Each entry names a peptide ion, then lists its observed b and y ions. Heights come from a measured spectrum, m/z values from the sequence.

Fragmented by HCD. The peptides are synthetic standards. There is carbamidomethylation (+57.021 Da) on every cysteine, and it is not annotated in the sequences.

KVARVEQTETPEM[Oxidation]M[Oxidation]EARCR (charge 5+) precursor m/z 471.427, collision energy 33
(175.119,55)[y1+] (228.171,4)[b2+] (277.692,4)[b5++] (281.648,37)[y4++] (335.150,4)[y2+] (342.214,12)[b6++]
(346.169,5)[y5++] (381.544,9)[b10+++] (404.504,80)[y9+++] (406.243,36)[b7++] (419.687,17)[y6++] (455.309,4)[b4+]
(456.767,83)[b8++] (493.204,40)[y7++] (521.288,84)[b9++] (557.726,35)[y8++] (562.288,9)[y4+] (571.812,22)[b10++]
(606.252,100)[y9++] (656.776,9)[y10++] (811.478,10)[b7+] (912.526,4)[b8+]

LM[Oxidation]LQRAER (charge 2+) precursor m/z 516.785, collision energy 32
(175.119,100)[y1+] (261.127,20)[b2+] (304.162,5)[y2+] (375.199,12)[y3+] (386.725,17)[y6++] (460.243,5)[y7++]
(858.450,34)[b7+]

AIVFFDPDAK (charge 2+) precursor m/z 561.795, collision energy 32
(147.113,2)[y1+] (185.128,77)[b2+] (218.150,24)[y2+] (284.197,22)[b3+] (333.177,3)[y3+] (420.200,3)[y7++]
(430.230,100)[y4+] (469.735,1)[y8++] (545.257,17)[y5+] (692.325,57)[y6+] (839.393,75)[y7+] (938.462,56)[y8+]

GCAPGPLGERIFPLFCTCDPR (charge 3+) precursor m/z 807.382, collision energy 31
(175.119,6)[y1+] (218.059,15)[b2+] (272.172,100)[y2+] (289.096,7)[b3+] (386.149,1)[b4+] (443.171,1)[b5+]
(547.229,1)[y4+] (583.260,1)[y9++] (628.316,1)[b12++] (648.277,3)[y5+] (808.308,3)[y6+] (855.908,1)[y13++]
(884.419,4)[y14++] (940.961,1)[y15++] (955.376,5)[y7+] (989.487,6)[y16++] (1017.998,8)[y17++] (1066.524,30)[y18++]
(1068.460,1)[y8+] (1102.043,5)[y19++] (1108.557,1)[b11+] (1165.513,5)[y9+] (1255.625,2)[b12+]

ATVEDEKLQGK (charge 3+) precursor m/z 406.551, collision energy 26
(147.113,2)[y1+] (173.092,19)[b2+] (204.134,9)[y2+] (287.190,2)[y5++] (332.193,4)[y3+] (351.711,11)[y6++]
(409.224,12)[y7++] (445.277,7)[y4+] (473.746,44)[y8++] (523.280,100)[y9++] (536.269,1)[b10++] (573.372,5)[y5+]
(573.804,41)[y10++] (702.414,6)[y6+] (817.441,21)[y7+] (946.484,18)[y8+]

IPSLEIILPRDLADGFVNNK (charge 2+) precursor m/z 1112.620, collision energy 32
(147.113,14)[y1+] (211.144,23)[b2+] (261.156,60)[y2+] (298.176,55)[b3+] (375.199,91)[y3+] (411.260,23)[b4+]
(474.267,28)[y4+] (540.303,100)[b5+] (653.387,83)[b6+] (678.357,54)[y6+] (766.471,59)[b7+] (793.384,11)[y7+]
(842.973,14)[y15++] (875.991,15)[b16++] (879.555,17)[b8+] (977.505,15)[y9+] (1039.568,9)[b19++] (1056.078,28)[y19++]
(1247.736,15)[b11+] (1345.686,76)[y12+] (1431.857,12)[b13+] (1458.770,37)[y13+] (1546.884,52)[b14+] (1571.854,34)[y14+]
(1684.938,19)[y15+] (1750.974,15)[b16+] (1813.981,11)[y16+] (1850.042,14)[b17+]

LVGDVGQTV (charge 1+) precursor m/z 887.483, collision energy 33
(118.086,6)[y1+] (213.160,51)[b2+] (219.134,19)[y2+] (270.181,15)[b3+] (347.193,6)[y3+] (385.208,100)[b4+]
(404.214,2)[y4+] (484.277,18)[b5+] (503.282,4)[y5+] (541.298,6)[b6+] (618.309,1)[y6+] (669.357,6)[b7+]
(675.331,2)[y7+] (770.404,2)[b8+] (774.399,1)[y8+]

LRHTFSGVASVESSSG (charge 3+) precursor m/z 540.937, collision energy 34
(163.071,100)[y2+] (204.129,8)[b3++] (250.103,9)[y3+] (371.703,7)[b6++] (400.214,59)[b7++] (407.251,10)[b3+]
(449.748,93)[b8++] (485.267,93)[b9++] (508.299,16)[b4+] (528.783,90)[b10++] (578.317,12)[b11++] (642.838,21)[b12++]
(655.367,14)[b5+] (686.354,8)[b13++] (742.399,11)[b6+] (799.421,51)[b7+] (898.489,29)[b8+] (969.526,27)[b9+]
(1056.558,28)[b10+] (1155.627,11)[b11+]

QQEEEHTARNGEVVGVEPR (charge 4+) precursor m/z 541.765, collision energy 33
(175.119,15)[y1+] (272.172,61)[y2+] (401.214,15)[y3+] (500.283,14)[y4+] (507.602,2)[y14+++] (557.304,100)[y5+]
(641.847,8)[y12++] (656.373,28)[y6+] (692.371,15)[y13++] (705.306,8)[b12++] (760.900,6)[y14++]

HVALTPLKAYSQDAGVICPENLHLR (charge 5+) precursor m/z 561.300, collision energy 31
(175.119,15)[y1+] (237.135,39)[b2+] (288.203,9)[y2+] (308.172,13)[b3+] (384.538,8)[y9+++] (421.256,34)[b4+]
(425.262,16)[y3+] (439.746,72)[y7++] (460.247,4)[y12+++] (466.290,4)[b9++] (518.275,7)[b15+++] (519.761,74)[y8++]
(522.303,33)[b5+] (538.346,8)[y4+] (547.821,5)[b10++] (576.303,31)[y9++] (591.338,9)[b11++] (625.837,5)[y10++]
(652.389,11)[y5+] (654.348,29)[y11++] (712.880,50)[b13++] (732.440,8)[b7+] (747.380,7)[y13++] (776.910,21)[b15++]
(781.432,10)[y6+] (878.484,100)[y7+] (1038.515,25)[y8+] (1151.599,6)[y9+]